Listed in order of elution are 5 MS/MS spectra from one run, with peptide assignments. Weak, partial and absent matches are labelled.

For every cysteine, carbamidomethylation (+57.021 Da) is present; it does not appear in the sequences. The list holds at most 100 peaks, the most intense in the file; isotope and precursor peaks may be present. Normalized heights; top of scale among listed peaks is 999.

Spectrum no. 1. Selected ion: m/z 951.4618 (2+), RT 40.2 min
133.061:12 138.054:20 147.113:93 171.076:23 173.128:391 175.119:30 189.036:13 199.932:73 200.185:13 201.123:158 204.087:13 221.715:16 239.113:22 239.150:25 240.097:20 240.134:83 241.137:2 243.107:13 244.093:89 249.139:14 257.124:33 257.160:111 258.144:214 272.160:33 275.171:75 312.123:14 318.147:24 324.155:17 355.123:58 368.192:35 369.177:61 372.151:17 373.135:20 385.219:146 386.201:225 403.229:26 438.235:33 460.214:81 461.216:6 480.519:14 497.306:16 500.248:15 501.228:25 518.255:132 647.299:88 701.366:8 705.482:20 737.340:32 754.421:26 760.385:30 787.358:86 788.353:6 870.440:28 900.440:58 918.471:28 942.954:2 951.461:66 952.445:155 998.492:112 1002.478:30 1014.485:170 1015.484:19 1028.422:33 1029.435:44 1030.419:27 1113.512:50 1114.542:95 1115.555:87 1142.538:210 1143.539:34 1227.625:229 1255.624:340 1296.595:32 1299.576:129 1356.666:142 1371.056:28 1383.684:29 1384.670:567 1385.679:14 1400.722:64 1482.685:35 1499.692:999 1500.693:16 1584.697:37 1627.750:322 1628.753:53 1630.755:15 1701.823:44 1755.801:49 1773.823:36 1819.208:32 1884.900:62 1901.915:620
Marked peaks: 147.113 y(1) | 173.128 a(2) | 201.123 b(2) | 243.107 internal NQ | 244.093 internal DQ | 257.124 internal QQ | 257.160 y(2)-H2O | 258.144 y(2)-NH3 | 272.160 b(3) | 275.171 y(2) | 355.123 internal EDQ-H2O | 369.177 b(4)-H2O | 372.151 internal DQQ | 373.135 internal EDQ | 385.219 y(3)-H2O | 386.201 y(3)-NH3 | 403.229 y(3) | 500.248 y(4)-H2O | 501.228 y(4)-NH3 | 518.255 y(4) | 647.299 y(5) | 760.385 y(6) | 787.358 b(7) | 900.440 b(8) | 942.954 prec-NH3++ | 951.461 prec++ | 1002.478 y(8) | 1014.485 b(9) | 1015.484 b(9) isotope | 1114.542 a(10) | 1115.555 a(10) isotope | 1142.538 b(10) | 1143.539 b(10) isotope | 1227.625 a(11) | 1255.624 b(11) | 1356.666 a(12) | 1383.684 y(11)-NH3 | 1384.670 b(12) | 1385.679 b(12) isotope | 1400.722 y(11) | 1499.692 b(13) | 1500.693 b(13) isotope | 1627.750 b(14) | 1628.753 b(14) isotope | 1630.755 y(13) | 1755.801 b(15) | 1901.915 prec
Interpretation: SIADDERLNQLEDQQK (confident, 99%)
Chemical formula: C77H128N24O32; Bond coverage: 12 of 15

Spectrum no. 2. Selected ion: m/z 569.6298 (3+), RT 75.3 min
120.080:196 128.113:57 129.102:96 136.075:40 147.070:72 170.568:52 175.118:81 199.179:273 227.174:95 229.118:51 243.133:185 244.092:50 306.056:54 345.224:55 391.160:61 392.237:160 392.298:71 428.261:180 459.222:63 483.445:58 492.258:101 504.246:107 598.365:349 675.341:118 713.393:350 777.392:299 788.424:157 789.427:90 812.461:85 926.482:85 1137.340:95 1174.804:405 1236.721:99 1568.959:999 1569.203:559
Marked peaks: 120.080 imm(F) | 175.118 y(1) | 345.224 y(3) | 391.160 b(3) | 428.261 y(4)-CH4SO | 492.258 y(4) | 504.246 b(4) | 598.365 y(6)-CH4SO | 713.393 y(7)-CH4SO | 777.392 y(7) | 812.461 y(8)-CH4SO
Interpretation: FNEILDVVDGIM[+15.9949]VAR (probable, 90%)
Chemical formula: C75H123N19O24S; Bond coverage: 6 of 14

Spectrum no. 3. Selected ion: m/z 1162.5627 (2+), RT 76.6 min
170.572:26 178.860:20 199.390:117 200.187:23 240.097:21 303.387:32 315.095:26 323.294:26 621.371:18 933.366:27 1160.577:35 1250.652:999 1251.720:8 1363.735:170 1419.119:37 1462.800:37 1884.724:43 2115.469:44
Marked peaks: 621.371 y(5) | 1250.652 y(12) | 1363.735 y(13) | 1462.800 y(14)
Interpretation: NTLEDECVIPGAGAFELVAYR (possible, 60%)

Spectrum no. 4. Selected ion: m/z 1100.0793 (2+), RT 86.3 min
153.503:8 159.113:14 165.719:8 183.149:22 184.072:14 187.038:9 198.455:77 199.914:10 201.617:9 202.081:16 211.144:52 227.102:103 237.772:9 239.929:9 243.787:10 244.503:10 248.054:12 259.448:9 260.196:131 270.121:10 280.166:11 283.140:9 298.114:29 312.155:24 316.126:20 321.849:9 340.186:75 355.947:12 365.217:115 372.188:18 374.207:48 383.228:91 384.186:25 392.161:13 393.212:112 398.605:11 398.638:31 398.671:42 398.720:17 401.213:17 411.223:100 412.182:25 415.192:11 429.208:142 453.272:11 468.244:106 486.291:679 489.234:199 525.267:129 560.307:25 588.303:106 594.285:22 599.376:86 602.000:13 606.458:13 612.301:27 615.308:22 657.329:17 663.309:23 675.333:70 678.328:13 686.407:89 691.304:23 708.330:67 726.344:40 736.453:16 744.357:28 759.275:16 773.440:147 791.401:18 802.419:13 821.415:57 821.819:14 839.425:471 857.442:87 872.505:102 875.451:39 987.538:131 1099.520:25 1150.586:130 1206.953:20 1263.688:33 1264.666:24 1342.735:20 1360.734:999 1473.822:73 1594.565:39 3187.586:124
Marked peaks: 183.149 internal LP-CO | 184.072 internal SN-H2O | 202.081 internal SN | 211.144 internal LP | 227.102 internal PE | 260.196 y(2) | 312.155 b(3) | 316.126 internal GGSN | 340.186 internal LPE | 372.188 internal GSNL | 374.207 internal PLY | 383.228 a(4) | 393.212 b(4)-H2O | 411.223 b(4) | 453.272 internal LPEI | 468.244 b(5) | 486.291 y(4) | 489.234 internal PLYD | 525.267 b(6) | 588.303 internal PLYDV | 594.285 b(7)-H2O | 599.376 y(5) | 612.301 b(7) | 675.333 internal PLYDVS | 686.407 y(6) | 708.330 b(8)-H2O | 726.344 b(8) | 773.440 y(7) | 821.415 b(9)-H2O | 839.425 b(9) | 872.505 y(8) | 987.538 y(9) | 1263.688 y(11) | 1342.735 y(12)-H2O | 1360.734 y(12) | 1473.822 y(13)
Interpretation: [-17.0265]-QLSVGGSNLPLYDVSSLPEIK (confident, 99%)
Chemical formula: C99H159N23O33; Bond coverage: 15 of 20

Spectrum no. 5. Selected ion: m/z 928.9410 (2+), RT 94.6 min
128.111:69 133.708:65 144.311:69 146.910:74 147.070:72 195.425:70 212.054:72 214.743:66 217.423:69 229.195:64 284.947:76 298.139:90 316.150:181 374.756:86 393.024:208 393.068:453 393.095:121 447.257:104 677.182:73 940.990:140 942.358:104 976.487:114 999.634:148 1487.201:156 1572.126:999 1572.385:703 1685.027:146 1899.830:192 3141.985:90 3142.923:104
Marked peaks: 298.139 b(3)-H2O | 316.150 b(3) | 447.257 y(4)
Interpretation: [+42.0106]-SSVLEQLM[+15.9949]EMGFTQAK (possible, 40%); alternatively [+42.0106]-SSVLEQLMEM[+15.9949]GFTQAK (unlikely, 20%)

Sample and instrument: The sample material stems from Schistosoma mansoni. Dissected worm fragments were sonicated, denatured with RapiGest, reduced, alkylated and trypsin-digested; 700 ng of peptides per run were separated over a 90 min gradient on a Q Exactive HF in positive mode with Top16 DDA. Recorded for this sample: material: esophageal fragment of adult worm; time: adult, 45 days after mouse infection. Enzyme: trypsin. The instrument used was Q Exactive HF.